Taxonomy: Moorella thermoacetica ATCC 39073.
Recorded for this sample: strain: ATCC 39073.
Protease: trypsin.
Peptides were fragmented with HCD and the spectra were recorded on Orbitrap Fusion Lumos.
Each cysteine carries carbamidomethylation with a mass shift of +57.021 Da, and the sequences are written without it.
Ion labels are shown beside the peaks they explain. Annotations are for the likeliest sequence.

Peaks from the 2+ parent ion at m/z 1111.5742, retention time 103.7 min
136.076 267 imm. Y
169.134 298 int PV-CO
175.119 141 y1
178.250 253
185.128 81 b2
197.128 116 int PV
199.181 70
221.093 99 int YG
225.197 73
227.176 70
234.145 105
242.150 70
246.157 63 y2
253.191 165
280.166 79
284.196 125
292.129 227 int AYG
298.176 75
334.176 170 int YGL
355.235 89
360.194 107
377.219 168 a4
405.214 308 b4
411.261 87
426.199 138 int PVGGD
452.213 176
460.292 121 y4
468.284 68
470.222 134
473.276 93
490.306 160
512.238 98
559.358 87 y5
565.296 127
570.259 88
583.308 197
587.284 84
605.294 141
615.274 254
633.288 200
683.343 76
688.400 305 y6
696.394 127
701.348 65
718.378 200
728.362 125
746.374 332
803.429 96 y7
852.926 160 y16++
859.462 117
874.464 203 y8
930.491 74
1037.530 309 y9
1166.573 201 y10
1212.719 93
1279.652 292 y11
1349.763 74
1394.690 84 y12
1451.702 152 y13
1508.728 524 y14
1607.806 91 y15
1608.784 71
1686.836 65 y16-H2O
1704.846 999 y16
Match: LAYGLPVGGDLEYADEVTLAR (confidence 0.99)
PTMs: none
Calculated monoisotopic mass: 2221.1267 Da
Bond coverage: 17 of 20
Precursor neutral mass: 2221.134 Da
Residues the ladder does not order: L1-A2, Y3-G4, T18-L19